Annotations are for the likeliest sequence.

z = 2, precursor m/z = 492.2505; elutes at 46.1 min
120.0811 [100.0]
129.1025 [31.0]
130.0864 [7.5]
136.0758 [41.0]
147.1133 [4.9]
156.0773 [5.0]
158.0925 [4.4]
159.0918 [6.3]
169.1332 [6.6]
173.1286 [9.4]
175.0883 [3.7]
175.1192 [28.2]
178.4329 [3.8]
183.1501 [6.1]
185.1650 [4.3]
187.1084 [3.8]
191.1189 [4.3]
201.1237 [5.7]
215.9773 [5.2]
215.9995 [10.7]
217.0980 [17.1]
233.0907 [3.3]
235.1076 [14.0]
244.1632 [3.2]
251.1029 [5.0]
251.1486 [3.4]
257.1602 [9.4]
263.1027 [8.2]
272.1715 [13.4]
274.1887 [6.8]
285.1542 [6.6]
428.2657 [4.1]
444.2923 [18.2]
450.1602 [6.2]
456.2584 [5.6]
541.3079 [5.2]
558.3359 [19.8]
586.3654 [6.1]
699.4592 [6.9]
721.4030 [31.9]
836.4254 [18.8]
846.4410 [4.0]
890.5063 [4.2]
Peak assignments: y1 at 175.1192; y2 at 274.1887; y4 at 444.2923; y5 at 558.3359; y6 at 721.4030; y7 at 836.4254; b2 at 263.1027; y1-NH3 at 158.0925; y2-NH3 at 257.1602; y5-NH3 at 541.3079; a2 at 235.1076; int(NGI) at 285.1542; int(DYNG) at 450.1602; imm(F) at 120.0811; imm(Y) at 136.0758
What it could be:
- FDYNGIVR, 99%
Modified residues: none
Monoisotopic mass: 982.4872 Da
Precursor error: -0.8 ppm
Matched intensity: 62%
Backbone bonds with an ion: 6 of 7
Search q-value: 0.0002
Residues whose order the peaks leave open: G5-I6

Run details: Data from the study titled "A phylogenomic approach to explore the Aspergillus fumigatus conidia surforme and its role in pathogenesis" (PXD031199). The sample: material: conidial surface peptides (trypsin shaving); medium: potato dextrose agar. Digestion: trypsin. Data were collected on Q Exactive HF.